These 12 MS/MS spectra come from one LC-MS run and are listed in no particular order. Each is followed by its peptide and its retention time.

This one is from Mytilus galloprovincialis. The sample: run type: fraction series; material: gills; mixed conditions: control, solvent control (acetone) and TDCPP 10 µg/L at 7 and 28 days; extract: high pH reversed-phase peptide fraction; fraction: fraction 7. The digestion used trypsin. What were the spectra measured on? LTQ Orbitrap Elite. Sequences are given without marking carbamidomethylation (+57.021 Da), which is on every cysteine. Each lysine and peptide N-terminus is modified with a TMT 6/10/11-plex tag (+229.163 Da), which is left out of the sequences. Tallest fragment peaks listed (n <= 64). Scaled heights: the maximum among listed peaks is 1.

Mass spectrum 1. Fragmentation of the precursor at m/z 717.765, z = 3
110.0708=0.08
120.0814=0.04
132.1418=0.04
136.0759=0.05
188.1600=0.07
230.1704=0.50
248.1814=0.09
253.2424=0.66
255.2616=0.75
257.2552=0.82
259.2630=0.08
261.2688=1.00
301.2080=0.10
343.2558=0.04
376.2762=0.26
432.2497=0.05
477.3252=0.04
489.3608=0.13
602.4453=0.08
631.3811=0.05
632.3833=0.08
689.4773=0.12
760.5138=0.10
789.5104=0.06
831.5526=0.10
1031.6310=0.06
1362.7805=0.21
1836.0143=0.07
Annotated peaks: 376.2762 (y(1)+ +K), 489.3608 (y(2)+ +L), 602.4453 (y(3)+ +L), 689.4773 (y(4)+ +S), 760.5138 (y(5)+ +A), 831.5526 (y(6)+ +A), 1031.6310 (y(8)+ +AE), 1362.7805 (y(11)+ +PAY), 301.2080 (b(1)+ +A), 432.2497 (b(2)+ +M), 789.5104 (b(3)+ +K), 136.0759 (imm. Y), 230.1704 (tag ion)
Putative peptide: AMKPAYAEAASLLK [confident]
Retention time: 139.7 min

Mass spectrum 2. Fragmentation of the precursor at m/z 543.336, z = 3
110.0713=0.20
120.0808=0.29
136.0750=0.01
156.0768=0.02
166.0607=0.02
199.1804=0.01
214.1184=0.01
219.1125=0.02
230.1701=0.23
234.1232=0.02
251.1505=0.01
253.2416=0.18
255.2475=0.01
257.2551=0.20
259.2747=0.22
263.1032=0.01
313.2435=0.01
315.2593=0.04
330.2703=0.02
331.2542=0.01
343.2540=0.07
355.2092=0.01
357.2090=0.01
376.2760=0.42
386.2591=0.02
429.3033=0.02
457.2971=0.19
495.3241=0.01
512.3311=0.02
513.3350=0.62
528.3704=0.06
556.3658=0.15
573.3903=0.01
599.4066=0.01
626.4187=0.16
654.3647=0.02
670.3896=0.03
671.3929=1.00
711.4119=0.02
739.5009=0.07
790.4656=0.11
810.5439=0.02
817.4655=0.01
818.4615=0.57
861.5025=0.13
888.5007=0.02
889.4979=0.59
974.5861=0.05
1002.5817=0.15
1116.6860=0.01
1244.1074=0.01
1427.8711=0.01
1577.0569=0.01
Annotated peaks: 376.2760 (y(1)+ +K), 513.3350 (y(2)+ +H), 626.4187 (y(3)+ +I), 739.5009 (y(4)+ +L), 810.5439 (y(5)+ +A), 343.2540 (b(1)+ +L), 457.2971 (b(2)+ +N), 556.3658 (b(3)+ +V), 671.3929 (b(4)+ +D), 818.4615 (b(5)+ +F), 889.4979 (b(6)+ +A), 1002.5817 (b(7)+ +L), 495.3241 (y(2)-H2O+), 654.3647 (b(4)-NH3+), 315.2593 (a(1)+), 429.3033 (a(2)+), 528.3704 (a(3)+), 790.4656 (a(5)+), 861.5025 (a(6)+), 974.5861 (a(7)+), 214.1184 (int NV), 219.1125 (int FA), 251.1505 (int IH), 263.1032 (int DF), 110.0713 (imm. H), 120.0808 (imm. F), 230.1701 (tag ion)
Putative peptide: LNVDFALIHK [confident]
Retention time: 148.9 min

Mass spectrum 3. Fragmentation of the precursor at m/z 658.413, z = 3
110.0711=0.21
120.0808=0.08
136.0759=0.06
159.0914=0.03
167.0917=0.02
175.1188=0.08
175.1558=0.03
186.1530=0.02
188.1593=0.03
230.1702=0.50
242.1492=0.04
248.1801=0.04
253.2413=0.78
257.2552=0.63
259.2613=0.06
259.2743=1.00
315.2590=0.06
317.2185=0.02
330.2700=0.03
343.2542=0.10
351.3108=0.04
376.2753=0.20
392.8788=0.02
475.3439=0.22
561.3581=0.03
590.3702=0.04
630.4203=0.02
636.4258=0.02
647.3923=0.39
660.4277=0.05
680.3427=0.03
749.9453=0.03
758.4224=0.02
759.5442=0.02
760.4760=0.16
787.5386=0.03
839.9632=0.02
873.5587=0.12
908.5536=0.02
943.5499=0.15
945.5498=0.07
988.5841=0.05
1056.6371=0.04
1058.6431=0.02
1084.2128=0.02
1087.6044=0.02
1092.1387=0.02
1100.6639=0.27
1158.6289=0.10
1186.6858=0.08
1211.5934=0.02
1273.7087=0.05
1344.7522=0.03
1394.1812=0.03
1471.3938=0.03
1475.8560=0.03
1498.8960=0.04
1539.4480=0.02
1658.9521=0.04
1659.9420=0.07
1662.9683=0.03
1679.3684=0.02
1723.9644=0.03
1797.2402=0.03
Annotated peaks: 376.2753 (y(1)+ +K), 475.3439 (y(2)+ +V), 590.3702 (y(3)+ +D), 647.3923 (y(4)+ +G), 760.4760 (y(5)+ +L), 873.5587 (y(6)+ +I), 988.5841 (y(7)+ +D), 1186.6858 (y(9)+ +PT), 1273.7087 (y(10)+ +S), 343.2542 (b(1)+ +I), 787.5386 (b(3)+ +KS), 1100.6639 (b(6)+ +PTD), 1498.8960 (b(10)+), 749.9453 (b(10)++), 315.2590 (a(1)+), 759.5442 (a(3)+), 230.1702 (tag ion)
Putative peptide: IKSPTDILGDVK [confident]
Retention time: 142.1 min

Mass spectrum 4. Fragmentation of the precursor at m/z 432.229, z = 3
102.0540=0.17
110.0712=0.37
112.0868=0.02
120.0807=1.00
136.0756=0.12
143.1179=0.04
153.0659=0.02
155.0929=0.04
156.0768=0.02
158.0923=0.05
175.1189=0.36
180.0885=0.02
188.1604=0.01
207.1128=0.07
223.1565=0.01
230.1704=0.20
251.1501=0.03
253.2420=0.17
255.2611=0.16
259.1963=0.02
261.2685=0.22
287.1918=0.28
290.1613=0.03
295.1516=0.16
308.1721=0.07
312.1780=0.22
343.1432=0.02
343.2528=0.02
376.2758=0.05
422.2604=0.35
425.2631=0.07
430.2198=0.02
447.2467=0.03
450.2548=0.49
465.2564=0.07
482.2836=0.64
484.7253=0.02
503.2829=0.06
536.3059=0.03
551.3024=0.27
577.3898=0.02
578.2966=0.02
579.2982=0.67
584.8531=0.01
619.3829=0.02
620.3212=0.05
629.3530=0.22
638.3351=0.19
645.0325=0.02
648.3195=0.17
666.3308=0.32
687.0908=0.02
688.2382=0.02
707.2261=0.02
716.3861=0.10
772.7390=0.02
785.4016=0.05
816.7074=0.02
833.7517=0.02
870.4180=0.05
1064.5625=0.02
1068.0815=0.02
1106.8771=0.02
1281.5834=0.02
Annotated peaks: 175.1189 (y(1)+ +R), 312.1780 (y(2)+ +H), 425.2631 (y(3)+ +L), 482.2836 (y(4)+ +G), 629.3530 (y(5)+ +F), 716.3861 (y(6)+ +S), 287.1918 (b(1)+ +G), 450.2548 (b(2)+ +Y), 579.2982 (b(3)+ +E), 666.3308 (b(4)+ +S), 870.4180 (b(6)+ +FG), 158.0923 (y(1)-NH3+), 295.1516 (y(2)-NH3+), 465.2564 (y(4)-NH3+), 648.3195 (b(4)-H2O+), 259.1963 (a(1)+), 422.2604 (a(2)+), 551.3024 (a(3)+), 638.3351 (a(4)+), 223.1565 (int LH-CO), 251.1501 (int LH), 308.1721 (int GLH), 102.0540 (imm. E), 110.0712 (imm. H), 112.0868 (imm. R-NH3), 120.0807 (imm. F), 136.0756 (imm. Y), 230.1704 (tag ion)
Putative peptide: GYESFGLHR [confident]
Retention time: 78.5 min

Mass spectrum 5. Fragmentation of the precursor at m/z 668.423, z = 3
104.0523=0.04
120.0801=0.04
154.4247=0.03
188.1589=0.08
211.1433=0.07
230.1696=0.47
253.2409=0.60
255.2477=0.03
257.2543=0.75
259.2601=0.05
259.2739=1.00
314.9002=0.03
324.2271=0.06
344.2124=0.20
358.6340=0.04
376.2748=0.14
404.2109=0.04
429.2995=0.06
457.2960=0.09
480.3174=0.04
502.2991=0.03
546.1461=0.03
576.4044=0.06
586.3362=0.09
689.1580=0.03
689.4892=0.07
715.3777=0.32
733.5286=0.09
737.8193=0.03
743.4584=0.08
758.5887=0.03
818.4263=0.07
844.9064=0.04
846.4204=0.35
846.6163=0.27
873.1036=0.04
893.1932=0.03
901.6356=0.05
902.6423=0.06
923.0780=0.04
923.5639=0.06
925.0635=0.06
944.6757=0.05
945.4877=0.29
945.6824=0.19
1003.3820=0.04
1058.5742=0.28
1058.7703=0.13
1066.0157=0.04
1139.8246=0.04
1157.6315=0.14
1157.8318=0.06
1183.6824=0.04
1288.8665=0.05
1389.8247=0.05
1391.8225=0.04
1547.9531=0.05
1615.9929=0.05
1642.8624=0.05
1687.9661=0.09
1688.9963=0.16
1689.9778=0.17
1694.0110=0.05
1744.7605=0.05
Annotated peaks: 376.2748 (y(1)+ +K), 733.5286 (y(2)+ +K), 846.6163 (y(3)+ +L), 945.6824 (y(4)+ +V), 1058.7703 (y(5)+ +L), 1157.8318 (y(6)+ +V), 1288.8665 (y(7)+ +M), 344.2124 (b(1)+ +N), 457.2960 (b(2)+ +I), 586.3362 (b(3)+ +E), 715.3777 (b(4)+ +E), 846.4204 (b(5)+ +M), 945.4877 (b(6)+ +V), 1058.5742 (b(7)+ +L), 1157.6315 (b(8)+ +V), 429.2995 (a(2)+), 818.4263 (a(5)+), 104.0523 (imm. M), 230.1696 (tag ion)
Putative peptide: NIEEMVLVLKK [confident]
Retention time: 169.5 min

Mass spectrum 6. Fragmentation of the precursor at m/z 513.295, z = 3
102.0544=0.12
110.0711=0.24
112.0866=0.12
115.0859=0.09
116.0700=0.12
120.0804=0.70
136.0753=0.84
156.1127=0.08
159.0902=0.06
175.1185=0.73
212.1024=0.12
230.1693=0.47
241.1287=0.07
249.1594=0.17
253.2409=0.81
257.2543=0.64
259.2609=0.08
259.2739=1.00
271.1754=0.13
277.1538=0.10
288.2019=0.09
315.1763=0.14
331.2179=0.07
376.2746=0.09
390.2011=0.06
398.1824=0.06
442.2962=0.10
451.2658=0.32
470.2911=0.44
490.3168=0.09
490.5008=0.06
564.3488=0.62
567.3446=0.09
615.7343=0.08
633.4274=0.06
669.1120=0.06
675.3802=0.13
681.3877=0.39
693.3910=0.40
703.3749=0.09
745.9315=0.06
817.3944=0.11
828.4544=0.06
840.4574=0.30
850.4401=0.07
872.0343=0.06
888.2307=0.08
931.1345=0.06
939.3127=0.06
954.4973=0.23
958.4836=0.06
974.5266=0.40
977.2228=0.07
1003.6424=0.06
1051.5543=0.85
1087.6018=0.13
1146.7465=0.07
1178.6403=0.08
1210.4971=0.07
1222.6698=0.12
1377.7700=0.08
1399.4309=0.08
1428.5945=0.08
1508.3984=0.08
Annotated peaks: 175.1185 (y(1)+ +R), 288.2019 (y(2)+ +L), 451.2658 (y(3)+ +Y), 564.3488 (y(4)+ +L), 693.3910 (y(5)+ +E), 840.4574 (y(6)+ +F), 954.4973 (y(7)+ +N), 1051.5543 (y(8)+ +P), 331.2179 (b(1)+ +T), 974.5266 (b(6)+), 1087.6018 (b(7)+ +L), 271.1754 (y(2)-NH3+), 675.3802 (y(5)-H2O+), 470.2911 (b(2)-NH3+), 567.3446 (b(3)-NH3+), 681.3877 (b(4)-NH3+), 828.4544 (b(5)-NH3+), 212.1024 (int PN), 249.1594 (int LY-CO), 277.1538 (int LY), 390.2011 (int FEL), 102.0544 (imm. E), 112.0866 (imm. R-NH3), 120.0804 (imm. F), 136.0753 (imm. Y), 230.1693 (tag ion)
Putative peptide: TRPNFELYLR [confident]
Retention time: 108.4 min

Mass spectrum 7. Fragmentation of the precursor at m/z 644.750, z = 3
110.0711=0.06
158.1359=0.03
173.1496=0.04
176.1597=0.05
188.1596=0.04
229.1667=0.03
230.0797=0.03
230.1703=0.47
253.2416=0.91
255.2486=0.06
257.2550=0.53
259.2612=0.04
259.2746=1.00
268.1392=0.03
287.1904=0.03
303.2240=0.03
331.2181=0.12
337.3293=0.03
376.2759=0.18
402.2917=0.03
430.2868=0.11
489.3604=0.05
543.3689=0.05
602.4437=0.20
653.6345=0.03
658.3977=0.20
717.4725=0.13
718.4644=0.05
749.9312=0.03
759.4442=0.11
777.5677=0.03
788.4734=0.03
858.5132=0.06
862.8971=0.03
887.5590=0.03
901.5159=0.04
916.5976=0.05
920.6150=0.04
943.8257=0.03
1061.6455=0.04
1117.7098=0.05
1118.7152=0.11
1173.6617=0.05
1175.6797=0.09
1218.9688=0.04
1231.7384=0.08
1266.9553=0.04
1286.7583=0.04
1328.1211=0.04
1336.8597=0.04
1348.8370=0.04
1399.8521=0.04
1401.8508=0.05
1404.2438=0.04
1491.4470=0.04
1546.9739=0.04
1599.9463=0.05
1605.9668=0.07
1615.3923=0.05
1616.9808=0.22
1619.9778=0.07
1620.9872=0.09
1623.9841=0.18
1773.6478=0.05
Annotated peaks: 376.2759 (y(1)+ +K), 489.3604 (y(2)+ +L), 602.4437 (y(3)+ +L), 717.4725 (y(4)+ +D), 331.2181 (b(1)+ +T), 430.2868 (b(2)+ +V), 543.3689 (b(3)+ +I), 658.3977 (b(4)+ +D), 759.4442 (b(5)+ +T), 858.5132 (b(6)+ +V), 303.2240 (a(1)+), 402.2917 (a(2)+), 230.1703 (tag ion)
Putative peptide: TVIDTVKDLLK [confident]
Retention time: 180.1 min

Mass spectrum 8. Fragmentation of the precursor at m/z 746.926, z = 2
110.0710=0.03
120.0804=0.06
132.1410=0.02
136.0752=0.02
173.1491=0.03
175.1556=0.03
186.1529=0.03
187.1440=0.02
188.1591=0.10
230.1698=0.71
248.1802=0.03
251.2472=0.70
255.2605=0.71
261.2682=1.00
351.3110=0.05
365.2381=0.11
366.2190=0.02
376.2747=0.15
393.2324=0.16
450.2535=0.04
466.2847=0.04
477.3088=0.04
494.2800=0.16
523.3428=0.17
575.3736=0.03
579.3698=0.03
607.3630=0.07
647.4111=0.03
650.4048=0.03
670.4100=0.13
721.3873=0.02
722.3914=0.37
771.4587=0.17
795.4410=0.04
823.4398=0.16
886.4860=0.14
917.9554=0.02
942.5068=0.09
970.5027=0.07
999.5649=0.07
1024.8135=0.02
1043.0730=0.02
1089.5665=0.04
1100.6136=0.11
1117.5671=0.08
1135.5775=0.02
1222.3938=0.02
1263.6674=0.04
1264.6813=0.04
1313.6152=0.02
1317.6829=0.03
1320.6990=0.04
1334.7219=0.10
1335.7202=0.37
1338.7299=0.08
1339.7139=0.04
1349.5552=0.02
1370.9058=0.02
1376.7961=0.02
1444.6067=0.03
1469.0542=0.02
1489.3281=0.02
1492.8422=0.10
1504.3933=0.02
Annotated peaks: 376.2747 (y(1)+ +K), 523.3428 (y(2)+ +F), 670.4100 (y(3)+ +F), 771.4587 (y(4)+ +T), 886.4860 (y(5)+ +D), 999.5649 (y(6)+ +L), 1100.6136 (y(7)+ +T), 393.2324 (b(1)+ +Y), 494.2800 (b(2)+ +T), 607.3630 (b(3)+ +L), 722.3914 (b(4)+ +D), 823.4398 (b(5)+ +T), 970.5027 (b(6)+ +F), 1117.5671 (b(7)+ +F), 365.2381 (a(1)+), 466.2847 (a(2)+), 579.3698 (a(3)+), 795.4410 (a(5)+), 942.5068 (a(6)+), 1492.8422 (prec+), 120.0804 (imm. F), 136.0752 (imm. Y), 230.1698 (tag ion)
Putative peptide: YTLDTFFK [confident]
Retention time: 167.5 min

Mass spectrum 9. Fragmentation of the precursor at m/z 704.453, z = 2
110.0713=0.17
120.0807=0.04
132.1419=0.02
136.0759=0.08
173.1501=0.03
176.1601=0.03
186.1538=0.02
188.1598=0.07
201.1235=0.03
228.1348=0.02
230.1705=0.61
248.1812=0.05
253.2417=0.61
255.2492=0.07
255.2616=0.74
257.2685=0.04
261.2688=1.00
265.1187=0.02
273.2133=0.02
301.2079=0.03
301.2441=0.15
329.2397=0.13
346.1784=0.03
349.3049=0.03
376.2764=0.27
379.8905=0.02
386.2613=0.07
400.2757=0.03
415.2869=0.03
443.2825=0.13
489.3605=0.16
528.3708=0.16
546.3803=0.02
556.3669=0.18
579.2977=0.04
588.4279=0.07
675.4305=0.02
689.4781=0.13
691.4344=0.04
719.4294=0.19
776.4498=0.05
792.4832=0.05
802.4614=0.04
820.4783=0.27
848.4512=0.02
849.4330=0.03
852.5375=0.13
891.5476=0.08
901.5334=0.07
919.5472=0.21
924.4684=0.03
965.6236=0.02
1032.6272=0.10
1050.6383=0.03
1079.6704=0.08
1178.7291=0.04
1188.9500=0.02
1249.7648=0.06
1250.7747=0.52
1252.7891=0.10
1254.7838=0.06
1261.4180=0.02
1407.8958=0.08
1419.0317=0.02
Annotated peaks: 376.2764 (y(1)+ +K), 489.3605 (y(2)+ +I), 588.4279 (y(3)+ +V), 689.4781 (y(4)+ +T), 852.5375 (y(5)+ +Y), 965.6236 (y(6)+ +I), 1079.6704 (y(8)+ +GG), 329.2397 (b(1)+ +V), 386.2613 (b(2)+ +G), 443.2825 (b(3)+ +G), 556.3669 (b(4)+ +I), 719.4294 (b(5)+ +Y), 820.4783 (b(6)+ +T), 919.5472 (b(7)+ +V), 1032.6272 (b(8)+ +I), 802.4614 (b(6)-H2O+), 901.5334 (b(7)-H2O+), 301.2441 (a(1)+), 415.2869 (a(3)+), 528.3708 (a(4)+), 691.4344 (a(5)+), 792.4832 (a(6)+), 891.5476 (a(7)+), 1407.8958 (prec+), 228.1348 (int GGI), 136.0759 (imm. Y), 230.1705 (tag ion)
Putative peptide: VGGIYTVIK [confident]
Retention time: 134.7 min

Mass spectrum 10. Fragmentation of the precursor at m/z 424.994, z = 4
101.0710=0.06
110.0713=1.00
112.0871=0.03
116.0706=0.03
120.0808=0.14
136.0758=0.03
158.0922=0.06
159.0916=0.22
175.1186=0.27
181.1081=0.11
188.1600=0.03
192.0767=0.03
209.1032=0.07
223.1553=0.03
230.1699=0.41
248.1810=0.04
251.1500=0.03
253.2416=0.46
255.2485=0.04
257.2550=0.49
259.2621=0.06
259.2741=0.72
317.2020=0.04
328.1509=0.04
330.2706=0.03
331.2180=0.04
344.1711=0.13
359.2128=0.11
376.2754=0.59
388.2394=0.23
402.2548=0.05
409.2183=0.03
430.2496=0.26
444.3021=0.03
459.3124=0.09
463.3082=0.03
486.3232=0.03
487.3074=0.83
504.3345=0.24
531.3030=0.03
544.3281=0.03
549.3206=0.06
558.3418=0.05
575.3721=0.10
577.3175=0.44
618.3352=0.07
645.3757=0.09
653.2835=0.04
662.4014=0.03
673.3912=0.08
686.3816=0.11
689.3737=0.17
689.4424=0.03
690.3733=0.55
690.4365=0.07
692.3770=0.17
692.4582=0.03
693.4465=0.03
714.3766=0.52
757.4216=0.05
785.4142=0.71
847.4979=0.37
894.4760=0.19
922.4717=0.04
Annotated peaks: 376.2754 (y(1)+ +K), 504.3345 (y(2)+ +Q), 575.3721 (y(3)+ +A), 662.4014 (y(4)+ +S), 359.2128 (b(1)+ +E), 430.2496 (b(2)+ +A), 577.3175 (b(3)+ +F), 714.3766 (b(4)+ +H), 785.4142 (b(5)+ +A), 922.4717 (b(6)+ +H), 486.3232 (y(2)-H2O+), 487.3074 (y(2)-NH3+), 558.3418 (y(3)-NH3+), 645.3757 (y(4)-NH3+), 331.2180 (a(1)+), 402.2548 (a(2)+), 549.3206 (a(3)+), 686.3816 (a(4)+), 757.4216 (a(5)+), 894.4760 (a(6)+), 181.1081 (int HA-CO), 209.1032 (int HA), 223.1553 (int HL-CO), 251.1500 (int HL), 409.2183 (int AHLS), 101.0710 (imm. Q), 110.0713 (imm. H), 120.0808 (imm. F), 230.1699 (tag ion)
Putative peptide: EAFHAHLSAQK [confident]
Retention time: 59.0 min

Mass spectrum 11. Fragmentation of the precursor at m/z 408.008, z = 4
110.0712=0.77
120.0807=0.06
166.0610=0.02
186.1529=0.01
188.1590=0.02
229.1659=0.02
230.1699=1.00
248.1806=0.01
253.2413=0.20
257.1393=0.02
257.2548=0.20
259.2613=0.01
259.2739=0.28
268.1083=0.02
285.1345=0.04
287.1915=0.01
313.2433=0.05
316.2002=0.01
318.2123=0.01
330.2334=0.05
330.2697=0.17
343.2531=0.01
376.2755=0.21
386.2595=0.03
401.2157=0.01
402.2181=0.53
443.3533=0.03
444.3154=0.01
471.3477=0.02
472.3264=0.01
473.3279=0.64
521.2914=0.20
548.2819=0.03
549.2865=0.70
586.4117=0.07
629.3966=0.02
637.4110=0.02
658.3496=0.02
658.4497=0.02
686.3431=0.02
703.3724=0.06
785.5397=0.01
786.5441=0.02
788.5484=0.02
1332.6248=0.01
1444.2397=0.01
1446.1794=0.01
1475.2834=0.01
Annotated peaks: 376.2755 (y(1)+ +K), 473.3279 (y(2)+ +P), 586.4117 (y(3)+ +L), 287.1915 (b(1)+ +G), 402.2181 (b(2)+ +D), 549.2865 (b(3)+ +F), 686.3431 (b(4)+ +H), 521.2914 (a(3)+), 658.3496 (a(4)+), 257.1393 (int FH-CO), 285.1345 (int FH), 443.3533 (int KL-CO), 471.3477 (int KL), 110.0712 (imm. H), 120.0807 (imm. F), 230.1699 (tag ion)
Putative peptide: GDFHKLPK [confident]
Retention time: 71.5 min

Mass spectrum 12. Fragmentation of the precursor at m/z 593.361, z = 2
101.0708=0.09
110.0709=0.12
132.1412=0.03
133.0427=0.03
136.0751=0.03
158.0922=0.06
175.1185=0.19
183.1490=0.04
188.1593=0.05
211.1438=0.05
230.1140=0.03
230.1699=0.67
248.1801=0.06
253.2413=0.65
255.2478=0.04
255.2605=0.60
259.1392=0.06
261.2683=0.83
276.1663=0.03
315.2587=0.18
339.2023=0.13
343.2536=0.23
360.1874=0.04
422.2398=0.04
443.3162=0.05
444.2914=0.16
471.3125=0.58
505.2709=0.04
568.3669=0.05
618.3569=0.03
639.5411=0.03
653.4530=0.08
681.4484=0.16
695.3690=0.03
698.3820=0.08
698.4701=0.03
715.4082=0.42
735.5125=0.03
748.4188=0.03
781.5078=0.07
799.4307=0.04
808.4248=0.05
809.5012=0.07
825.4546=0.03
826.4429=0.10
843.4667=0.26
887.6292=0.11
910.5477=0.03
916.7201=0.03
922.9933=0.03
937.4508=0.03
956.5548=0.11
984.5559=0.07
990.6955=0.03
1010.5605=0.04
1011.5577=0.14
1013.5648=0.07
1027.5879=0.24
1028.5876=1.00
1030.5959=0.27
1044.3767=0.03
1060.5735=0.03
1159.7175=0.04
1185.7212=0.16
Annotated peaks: 175.1185 (y(1)+ +R), 276.1663 (y(2)+ +T), 505.2709 (y(4)+ +QT), 618.3569 (y(5)+ +L), 715.4082 (y(6)+ +P), 843.4667 (y(7)+ +Q), 422.2398 (y(7)++), 343.2536 (b(1)+ +I), 471.3125 (b(2)+ +Q), 568.3669 (b(3)+ +P), 681.4484 (b(4)+ +L), 809.5012 (b(5)+ +Q), 910.5477 (b(6)+ +T), 158.0922 (y(1)-NH3+), 259.1392 (y(2)-NH3+), 360.1874 (y(3)-NH3+), 698.3820 (y(6)-NH3+), 825.4546 (y(7)-H2O+), 826.4429 (y(7)-NH3+), 315.2587 (a(1)+), 443.3162 (a(2)+), 653.4530 (a(4)+), 781.5078 (a(5)+), 339.2023 (int QPL), 101.0708 (imm. Q), 230.1699 (tag ion)
Putative peptide: IQPLQTTR [confident]
Retention time: 75.4 min